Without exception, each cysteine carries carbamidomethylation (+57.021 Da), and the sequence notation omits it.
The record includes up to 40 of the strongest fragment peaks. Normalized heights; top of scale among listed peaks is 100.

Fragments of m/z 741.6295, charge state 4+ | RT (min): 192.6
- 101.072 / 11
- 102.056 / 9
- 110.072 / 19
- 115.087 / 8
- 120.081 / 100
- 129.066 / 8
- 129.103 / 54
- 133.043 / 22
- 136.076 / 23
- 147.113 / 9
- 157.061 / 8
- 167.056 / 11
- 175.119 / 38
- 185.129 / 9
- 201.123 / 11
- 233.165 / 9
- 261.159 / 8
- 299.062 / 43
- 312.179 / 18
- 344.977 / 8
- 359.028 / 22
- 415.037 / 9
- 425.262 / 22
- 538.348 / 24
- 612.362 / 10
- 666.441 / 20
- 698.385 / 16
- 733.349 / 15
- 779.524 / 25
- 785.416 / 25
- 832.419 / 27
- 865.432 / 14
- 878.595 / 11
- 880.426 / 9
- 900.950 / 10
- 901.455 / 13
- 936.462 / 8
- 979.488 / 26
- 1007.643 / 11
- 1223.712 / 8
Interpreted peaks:
101.072 int. GA-28
102.056 imm. E
110.072 imm. H
120.081 imm. F
129.066 int. GA
133.043 imm. C(cam)
175.119 y1
185.129 int. LA
233.165 int. FL-28
261.159 int. FL
312.179 y2
425.262 y3
538.348 y4
612.362 y10^2+
666.441 y5
698.385 y12^2+
733.349 b7
779.524 y6
785.416 y14^2+
832.419 b8
865.432 y15^2+
878.595 y7
900.950 y16^2+
901.455 y16^2+ isotope
936.462 y17^2+
979.488 b9
1007.643 y8
1223.712 y10
Putative IDs:
1. VKFDDGAVFLAACSSGDTDEVLKLLHR, 98%
Mods: only the fixed ones
Chemical formula: C130H207N35O42S
Precursor error: +1.0 ppm
Intensity explained: 71%
Cleavages seen: 17 of 26
Protein match: Protein phosphatase 1 regulatory subunit 12A (PPP1R12A, O14974)
Position in protein: 36-62

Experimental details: This one is from Homo sapiens. The sample: material: peripheral blood mononuclear cells; treatment: inflammatory stimulation; extract: nuclear proteins; method: Q Exactive LC-MS/MS. The protein sample was treated with trypsin for digestion. How were the ions fragmented? By HCD.